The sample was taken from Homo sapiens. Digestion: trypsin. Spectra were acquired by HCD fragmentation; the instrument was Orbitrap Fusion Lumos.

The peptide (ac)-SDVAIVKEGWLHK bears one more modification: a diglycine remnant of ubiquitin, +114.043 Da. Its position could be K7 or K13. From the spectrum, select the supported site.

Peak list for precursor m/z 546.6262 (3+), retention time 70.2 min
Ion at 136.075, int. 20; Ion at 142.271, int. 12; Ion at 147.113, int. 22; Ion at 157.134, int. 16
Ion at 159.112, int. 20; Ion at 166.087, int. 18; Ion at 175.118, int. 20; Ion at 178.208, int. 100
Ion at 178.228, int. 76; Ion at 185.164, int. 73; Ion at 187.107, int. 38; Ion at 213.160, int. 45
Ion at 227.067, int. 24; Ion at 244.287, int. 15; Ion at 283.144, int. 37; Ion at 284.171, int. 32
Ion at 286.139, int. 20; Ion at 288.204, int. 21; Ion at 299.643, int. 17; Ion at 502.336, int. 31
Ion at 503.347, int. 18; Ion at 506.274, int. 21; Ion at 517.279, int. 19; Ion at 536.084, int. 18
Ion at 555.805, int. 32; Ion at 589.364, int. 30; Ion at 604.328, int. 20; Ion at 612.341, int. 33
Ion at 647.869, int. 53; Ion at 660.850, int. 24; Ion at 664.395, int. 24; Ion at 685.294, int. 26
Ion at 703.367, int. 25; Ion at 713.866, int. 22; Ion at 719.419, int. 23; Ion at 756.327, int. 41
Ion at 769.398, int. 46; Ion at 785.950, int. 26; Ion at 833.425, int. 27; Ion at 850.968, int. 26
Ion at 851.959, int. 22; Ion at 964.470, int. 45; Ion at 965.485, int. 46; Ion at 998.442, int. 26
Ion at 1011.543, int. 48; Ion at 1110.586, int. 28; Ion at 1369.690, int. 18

ion(s): y1 at 147.113, y2 at 284.171 and y6 at 769.398 | fits: K7 | does not fit: K13. site: K7 | peptide: (ac)-SDVAIVK(gg)EGWLHK.

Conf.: confident
What each peak is: 647.869 = y10^2+, 1011.543 = y7, 769.398 = y6, 612.341 = y9^2+, 284.171 = y2, 555.805 = y8^2+, 1110.586 = y8, 227.067 = b2-H2O, 147.113 = y1, 506.274 = y7^2+, 286.139 = internal DVA